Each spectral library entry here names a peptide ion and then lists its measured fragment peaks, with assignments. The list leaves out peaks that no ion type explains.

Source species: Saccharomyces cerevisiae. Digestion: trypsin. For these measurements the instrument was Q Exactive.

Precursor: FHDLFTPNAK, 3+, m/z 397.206
84.08,25% = imm(K-NH3)
86.10,78% = imm(L/I)
87.06,5% = imm(N)
88.04,6% = imm(D)
110.07,15% = imm(H)
120.08,100% = imm(F)
129.10,30% = y1-H2O
130.09,12% = y1-NH3
147.11,22% = y1
200.14,2% = y2-H2O
201.12,5% = y2-NH3
212.10,10% = int. PN
218.15,9% = y2
253.09,6% = int. HD
257.14,2% = a2
283.14,9% = int. PNA
285.13,13% = b2
315.17,5% = y3-NH3
332.19,9% = y3
366.17,2% = int. HDL
400.16,28% = b3
429.24,47% = y4
485.25,5% = a4
512.28,2% = y5-H2O
513.24,15% = b4
530.29,6% = y5
632.32,4% = a5
660.31,9% = b5
Estimated confidence: 99%